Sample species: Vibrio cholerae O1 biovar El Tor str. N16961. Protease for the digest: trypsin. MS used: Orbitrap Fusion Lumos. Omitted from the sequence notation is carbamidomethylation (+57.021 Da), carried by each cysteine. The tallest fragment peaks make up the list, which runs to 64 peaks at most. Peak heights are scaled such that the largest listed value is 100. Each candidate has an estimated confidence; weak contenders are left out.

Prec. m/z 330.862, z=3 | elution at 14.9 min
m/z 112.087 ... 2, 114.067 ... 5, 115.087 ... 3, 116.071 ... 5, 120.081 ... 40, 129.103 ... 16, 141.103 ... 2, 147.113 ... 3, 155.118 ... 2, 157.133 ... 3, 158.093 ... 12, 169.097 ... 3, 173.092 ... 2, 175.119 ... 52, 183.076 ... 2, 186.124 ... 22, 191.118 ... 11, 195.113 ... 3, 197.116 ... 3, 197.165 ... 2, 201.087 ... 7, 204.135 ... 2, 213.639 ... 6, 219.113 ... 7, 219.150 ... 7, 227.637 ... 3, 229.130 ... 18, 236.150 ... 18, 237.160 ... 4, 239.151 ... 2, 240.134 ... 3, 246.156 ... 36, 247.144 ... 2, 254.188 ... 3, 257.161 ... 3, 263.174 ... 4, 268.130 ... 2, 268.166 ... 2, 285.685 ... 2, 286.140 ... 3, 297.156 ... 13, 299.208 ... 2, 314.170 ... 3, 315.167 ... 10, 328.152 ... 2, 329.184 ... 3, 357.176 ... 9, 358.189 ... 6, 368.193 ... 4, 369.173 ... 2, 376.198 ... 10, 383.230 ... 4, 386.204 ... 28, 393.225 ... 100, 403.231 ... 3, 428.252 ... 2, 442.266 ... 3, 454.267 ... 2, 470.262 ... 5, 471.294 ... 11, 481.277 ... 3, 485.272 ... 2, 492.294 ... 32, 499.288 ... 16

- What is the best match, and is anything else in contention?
  GKEAIVFAR
Confidence: confident, 99%

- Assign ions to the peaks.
  175.119 (y1 +R), 246.156 (y2 +A), 393.225 (y3 +F), 197.116 (y3^2), 492.294 (y4 +V), 403.231 (y7^2 +EAI), 186.124 (b2 +GK), 315.167 (b3 +E), 386.204 (b4 +A), 499.288 (b5 +I), 158.093 (y1-NH3), 229.130 (y2-NH3), 376.198 (y3-NH3), 169.097 (b2-NH3), 297.156 (b3-H2O), 368.193 (b4-H2O), 481.277 (b5-H2O), 471.294 (a5), 173.092 (EA-CO internal), 183.076 (EA-H2O internal), 191.118 (FA-CO internal), 201.087 (EA internal), 219.113 (FA internal), 219.150 (VF-CO internal), 247.144 (VF internal), 314.170 (EAI internal), 329.184 (KEA internal), 442.266 (KEAI internal), 112.087 (imm R-NH3), 120.081 (imm F)